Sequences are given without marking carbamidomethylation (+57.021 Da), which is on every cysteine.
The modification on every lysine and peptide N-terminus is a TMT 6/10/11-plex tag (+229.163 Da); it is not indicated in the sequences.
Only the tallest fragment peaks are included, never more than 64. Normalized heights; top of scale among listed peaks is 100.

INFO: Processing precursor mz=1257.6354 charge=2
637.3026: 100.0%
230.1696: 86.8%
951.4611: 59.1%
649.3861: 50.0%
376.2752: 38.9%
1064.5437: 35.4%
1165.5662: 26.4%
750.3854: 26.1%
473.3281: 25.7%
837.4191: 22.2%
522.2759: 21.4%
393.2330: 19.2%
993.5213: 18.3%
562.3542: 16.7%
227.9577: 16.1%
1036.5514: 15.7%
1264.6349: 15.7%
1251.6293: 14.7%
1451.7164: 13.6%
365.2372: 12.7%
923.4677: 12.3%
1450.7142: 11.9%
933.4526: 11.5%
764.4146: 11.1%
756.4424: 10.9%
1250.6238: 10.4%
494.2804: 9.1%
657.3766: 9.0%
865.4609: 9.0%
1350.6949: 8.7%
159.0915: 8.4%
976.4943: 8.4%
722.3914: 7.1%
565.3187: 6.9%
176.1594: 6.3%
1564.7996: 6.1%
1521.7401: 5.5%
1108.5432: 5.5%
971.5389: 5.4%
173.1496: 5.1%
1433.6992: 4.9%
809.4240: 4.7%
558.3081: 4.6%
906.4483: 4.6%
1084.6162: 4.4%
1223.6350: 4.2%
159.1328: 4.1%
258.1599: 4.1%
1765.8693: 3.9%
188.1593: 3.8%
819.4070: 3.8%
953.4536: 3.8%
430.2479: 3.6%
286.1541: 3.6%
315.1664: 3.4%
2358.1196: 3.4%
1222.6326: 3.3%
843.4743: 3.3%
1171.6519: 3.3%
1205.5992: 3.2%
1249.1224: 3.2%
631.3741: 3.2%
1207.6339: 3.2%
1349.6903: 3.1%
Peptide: YEDISNIWVGDQTDSWK
Confidence: 0.99
Mods: only the fixed ones | Monoisotopic mass: 2513.2480 Da | Error: +3.3 ppm | Cleavages seen: 16 of 16 | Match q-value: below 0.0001 | Organism: Drosophila melanogaster | Measured neutral mass: 2513.256 Da | Stretches of unproven order: none
Identified fragments:
* 159.0915 = imm(W)
* 230.1696 = tag ion
* 258.1599 = int(WV-CO)
* 286.1541 = int(WV)
* 315.1664 = int(ISN)
* 365.2372 = a1
* 376.2752 = y1
* 393.2330 = b1
* 494.2804 = a2
* 522.2759 = b2
* 562.3542 = y2
* 631.3741 = y3-H2O
* 637.3026 = b3
* 649.3861 = y3
* 722.3914 = a4
* 750.3854 = b4
* 764.4146 = y4
* 809.4240 = a5
* 819.4070 = b5-H2O
* 837.4191 = b5
* 865.4609 = y5
* 923.4677 = a6
* 933.4526 = b6-H2O
* 951.4611 = b6
* 976.4943 = y6-NH3
* 993.5213 = y6
* 1036.5514 = a7
* 1064.5437 = b7
* 1108.5432 = y7
* 1165.5662 = y8
* 1222.6326 = a8
* 1223.6350 = a8 13C
* 1249.1224 = precursor-NH3^2
* 1250.6238 = b8
* 1251.6293 = b8 13C
* 1264.6349 = y9
* 1349.6903 = b9
* 1433.6992 = y10-NH3
* 1450.7142 = y10
* 1451.7164 = y10 13C
* 1521.7401 = b11

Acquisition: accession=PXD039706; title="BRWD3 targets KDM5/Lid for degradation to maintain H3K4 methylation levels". Sampled organism(s): Drosophila melanogaster. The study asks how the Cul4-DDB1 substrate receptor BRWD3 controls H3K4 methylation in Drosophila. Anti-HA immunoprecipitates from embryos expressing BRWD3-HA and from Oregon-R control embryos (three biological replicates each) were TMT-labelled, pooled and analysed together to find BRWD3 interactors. Proteins were digested with trypsin. Fragmentation by HCD; spectra measured on Orbitrap Fusion.